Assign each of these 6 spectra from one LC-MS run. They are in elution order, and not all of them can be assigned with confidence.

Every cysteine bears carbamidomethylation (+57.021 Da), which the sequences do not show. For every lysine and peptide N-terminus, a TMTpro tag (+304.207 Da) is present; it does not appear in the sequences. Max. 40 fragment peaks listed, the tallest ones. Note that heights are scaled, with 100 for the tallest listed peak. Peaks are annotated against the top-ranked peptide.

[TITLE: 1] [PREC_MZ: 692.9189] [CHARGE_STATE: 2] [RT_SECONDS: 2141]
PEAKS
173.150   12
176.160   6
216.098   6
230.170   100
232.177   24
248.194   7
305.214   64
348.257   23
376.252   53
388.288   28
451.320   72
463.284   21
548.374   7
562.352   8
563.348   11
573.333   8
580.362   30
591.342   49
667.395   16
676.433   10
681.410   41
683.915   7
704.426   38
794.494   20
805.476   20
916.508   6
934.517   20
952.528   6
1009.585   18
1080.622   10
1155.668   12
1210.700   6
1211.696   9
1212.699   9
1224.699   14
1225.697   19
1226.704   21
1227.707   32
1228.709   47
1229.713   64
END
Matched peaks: y1+ +K (451.320), y2+ +E (580.362), y3+ +T (681.410), y4+ +L (794.494), y6+ +SQ (1009.585), b1+ +A (376.252), b2+ +S (463.284), b3+ +Q (591.342), b4+ +L (704.426), b5+ +T (805.476), b6+ +E (934.517), y2-H2O+ (562.352), b3-H2O+ (573.333), b6-H2O+ (916.508), a1+ (348.257), a3+ (563.348), a4+ (676.433), prec-H2O++ (683.915), internal SQ (216.098), tag ion (305.214)
Likeliest peptide: ASQLTEK
Probability correct: 99%
Other possibilities: nothing close
Molecular formula: C48[13C]14H107N11[15N]4O19

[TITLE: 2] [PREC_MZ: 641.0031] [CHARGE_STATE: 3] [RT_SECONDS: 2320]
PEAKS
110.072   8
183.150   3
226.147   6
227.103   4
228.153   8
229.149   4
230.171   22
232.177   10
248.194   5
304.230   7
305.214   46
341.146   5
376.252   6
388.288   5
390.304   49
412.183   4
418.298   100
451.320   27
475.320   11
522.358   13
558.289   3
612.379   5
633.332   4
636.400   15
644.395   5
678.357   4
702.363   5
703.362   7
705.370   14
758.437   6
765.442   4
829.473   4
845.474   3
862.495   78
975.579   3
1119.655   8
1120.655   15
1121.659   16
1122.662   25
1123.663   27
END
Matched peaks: b1+ +A (376.252), b2+ +V (475.320), b3+ +H (612.379), y6-CH4SO+ (678.357), imm(H) (110.072), tag ion (305.214)
Likeliest peptide: AVHPNENLYISGM(+15.99)R
Probability correct: 45%
Other possibilities: LDCSYNDLNAK 10%
The fragments do not clearly separate these candidates.

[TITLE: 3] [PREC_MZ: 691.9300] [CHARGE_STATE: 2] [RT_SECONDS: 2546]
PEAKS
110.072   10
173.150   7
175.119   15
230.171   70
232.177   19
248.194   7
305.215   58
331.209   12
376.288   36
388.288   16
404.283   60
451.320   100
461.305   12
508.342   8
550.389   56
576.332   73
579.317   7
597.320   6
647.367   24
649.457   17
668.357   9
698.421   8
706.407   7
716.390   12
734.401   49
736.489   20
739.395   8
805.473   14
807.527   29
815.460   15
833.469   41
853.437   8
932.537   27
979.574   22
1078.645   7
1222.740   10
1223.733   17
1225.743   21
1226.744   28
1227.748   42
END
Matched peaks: y1+ +K (451.320), y2+ +V (550.389), y3+ +V (649.457), y4+ +S (736.489), y5+ +A (807.527), y7+ +GD (979.574), b1+ +V (404.283), b2+ +G (461.305), b3+ +D (576.332), b4+ +A (647.367), b5+ +S (734.401), b6+ +V (833.469), b7+ +V (932.537), b5-H2O+ (716.390), b6-H2O+ (815.460), a1+ (376.288), a5+ (706.407), a6+ (805.473), tag ion (305.215)
Likeliest peptide: VGDASVVK
Probability correct: 99%
Other possibilities: nothing close
Molecular formula: C49[13C]14H109N11[15N]4O18

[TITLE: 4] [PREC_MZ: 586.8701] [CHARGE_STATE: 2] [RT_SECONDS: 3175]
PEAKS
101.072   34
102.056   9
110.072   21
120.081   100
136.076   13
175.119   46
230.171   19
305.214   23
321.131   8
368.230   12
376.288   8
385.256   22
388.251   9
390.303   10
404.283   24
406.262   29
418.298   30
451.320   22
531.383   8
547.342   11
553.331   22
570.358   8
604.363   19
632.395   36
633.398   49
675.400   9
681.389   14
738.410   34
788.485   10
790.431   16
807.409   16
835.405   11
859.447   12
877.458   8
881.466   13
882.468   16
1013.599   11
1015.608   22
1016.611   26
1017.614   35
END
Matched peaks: y1+ +R (175.119), y3+ +PL (385.256), b1+ +I (418.298), b2+ +L (531.383), b4+ +QE (788.485), y3-NH3+ (368.230), y6-NH3+ (738.410), a1+ (390.303), imm(Q) (101.072), imm(E) (102.056), tag ion (305.214)
Likeliest peptide: ILQEPLR
Probability correct: 75%
Other possibilities: nothing close

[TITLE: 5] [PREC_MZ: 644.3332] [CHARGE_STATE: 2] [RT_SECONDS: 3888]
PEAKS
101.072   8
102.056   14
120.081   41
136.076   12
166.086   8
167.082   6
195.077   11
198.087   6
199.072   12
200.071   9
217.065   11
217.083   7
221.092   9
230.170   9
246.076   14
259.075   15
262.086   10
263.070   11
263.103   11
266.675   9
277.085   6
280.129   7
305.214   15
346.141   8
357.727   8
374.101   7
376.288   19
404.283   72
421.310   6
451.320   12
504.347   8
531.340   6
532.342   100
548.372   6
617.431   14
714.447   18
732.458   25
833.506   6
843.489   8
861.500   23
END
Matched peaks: y1+ +F (166.086), y2+ +N (280.129), b1+ +V (404.283), b2+ +Q (532.342), b4+ +LS (732.458), b5+ +E (861.500), y2-NH3+ (263.103), b4-H2O+ (714.447), b5-H2O+ (843.489), a1+ (376.288), a2+ (504.347), a3+ (617.431), a5+ (833.506), internal SE-H2O (199.072), internal SE (217.083), internal EM(+15.99)-H2O (259.075), internal M(+15.99)N (262.086), internal EM(+15.99) (277.085), imm(Q) (101.072), imm(E) (102.056), imm(F) (120.081), tag ion (305.214)
Likeliest peptide: VQLSEM(+15.99)NF
Probability correct: 99%
Other possibilities: nothing close
Molecular formula: C50[13C]7H91N11[15N]2O18S

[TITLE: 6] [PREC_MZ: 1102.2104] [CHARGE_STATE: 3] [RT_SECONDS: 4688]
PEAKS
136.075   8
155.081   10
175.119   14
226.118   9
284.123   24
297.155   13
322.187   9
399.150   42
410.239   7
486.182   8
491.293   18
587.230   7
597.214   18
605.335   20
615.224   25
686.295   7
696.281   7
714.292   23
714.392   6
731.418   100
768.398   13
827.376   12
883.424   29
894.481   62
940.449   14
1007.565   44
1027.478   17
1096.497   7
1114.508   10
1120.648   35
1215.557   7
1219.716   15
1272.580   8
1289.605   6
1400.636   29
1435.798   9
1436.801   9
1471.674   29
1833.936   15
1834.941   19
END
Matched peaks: y1+ +R (175.119), y2+ +F (322.187), y6+ (731.418), y7+ +Y (894.481), y8+ +L (1007.565), y9+ +I (1120.648), y10+ +V (1219.716), y12+ +SE (1435.798), y16+ (1833.936), b1+ +W (491.293), b2+ +N (605.335), b3+ +Y (768.398), b4+ +D (883.424), b5+ +G (940.449), b6+ +S (1027.478), b7+ +S (1114.508), b8+ +T (1215.557), b9+ +G (1272.580), b10+ +Q (1400.636), b11+ +A (1471.674), y6-NH3+ (714.392), b7-H2O+ (1096.497), internal PG (155.081), internal PQ (226.118), internal PGE (284.123), internal QAP (297.155), internal PGED (399.150), internal PQAI (410.239), internal PGEDS (486.182), internal PGEDSE (615.224), imm(Y) (136.075), y12+ M+1 (1436.801), y16+ M+1 (1834.941)
Likeliest peptide: WNYDGSSTGQAPGEDSEVILYPQAIFR
Probability correct: 99%
Other possibilities: nothing close
Molecular formula: C142[13C]7H219N35[15N]2O48

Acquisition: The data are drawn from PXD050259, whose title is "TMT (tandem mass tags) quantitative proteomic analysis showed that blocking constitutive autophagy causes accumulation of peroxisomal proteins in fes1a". The biological source of the sample is Arabidopsis thaliana. Sample conditions: material: seedlings; medium: MS solid medium. The digestion used trypsin. Spectra were acquired by HCD fragmentation; the instrument was Q Exactive HF.